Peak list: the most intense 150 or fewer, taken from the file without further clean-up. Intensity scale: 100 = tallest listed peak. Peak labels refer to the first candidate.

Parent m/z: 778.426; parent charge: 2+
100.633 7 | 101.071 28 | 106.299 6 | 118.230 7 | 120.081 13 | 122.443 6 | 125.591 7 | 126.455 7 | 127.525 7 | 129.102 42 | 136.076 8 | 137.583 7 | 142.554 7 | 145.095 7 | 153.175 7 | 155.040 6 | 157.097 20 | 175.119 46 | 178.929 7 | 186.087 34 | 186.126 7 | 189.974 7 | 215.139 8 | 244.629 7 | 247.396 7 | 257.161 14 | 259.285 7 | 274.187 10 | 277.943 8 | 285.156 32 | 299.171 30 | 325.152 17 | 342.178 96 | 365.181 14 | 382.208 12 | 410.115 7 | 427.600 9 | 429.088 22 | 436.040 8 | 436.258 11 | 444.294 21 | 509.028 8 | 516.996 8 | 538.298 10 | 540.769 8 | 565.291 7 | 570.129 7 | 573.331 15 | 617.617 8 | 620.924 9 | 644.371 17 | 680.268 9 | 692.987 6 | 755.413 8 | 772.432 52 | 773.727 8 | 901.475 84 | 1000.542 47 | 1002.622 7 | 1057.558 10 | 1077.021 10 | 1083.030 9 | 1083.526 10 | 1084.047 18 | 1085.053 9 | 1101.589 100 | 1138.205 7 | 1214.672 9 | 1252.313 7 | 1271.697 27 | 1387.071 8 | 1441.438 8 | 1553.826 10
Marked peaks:
| m/z | ion |
|---|---|
| 101.071 | imm Q |
| 129.102 | a1 |
| 157.097 | b1 |
| 175.119 | y1 |
| 186.087 | internal QG |
| 215.139 | internal LT |
| 257.161 | a2 |
| 274.187 | y2 |
| 285.156 | b2 |
| 299.171 | internal QGL |
| 325.152 | b3-17 |
| 342.178 | b3 |
| 444.294 | y4 |
| 538.298 | b5-18 |
| 573.331 | y5 |
| 644.371 | y6 |
| 772.432 | y7 |
| 901.475 | y8 |
| 1000.542 | y9 |
| 1101.589 | y10 |
| 1214.672 | y11 |
| 1271.697 | y12 |
Best candidate: [Carbamyl]-IQGLTVEQAEAVVR
Match probability: 99%
Also possible: -
Molecular formula: C66H114N20O23 | Theoretical neutral mass: 1554.8366 Da | Share of listed intensity explained: 64% | Backbone bonds with an ion: 12 of 13 | Protein's organism: Homo sapiens | Observed mass: 1554.837 Da

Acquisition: The sample originates from Homo sapiens. The sample: clinical group: histologically normal; time: adult; material: CD4+ T cells; extract: basic reversed-phase peptide fractionation; method: basic reversed-phase fractionation, LTQ Orbitrap Velos; fraction: 06. The protein sample was treated with trypsin for digestion. Spectra were acquired by HCD fragmentation.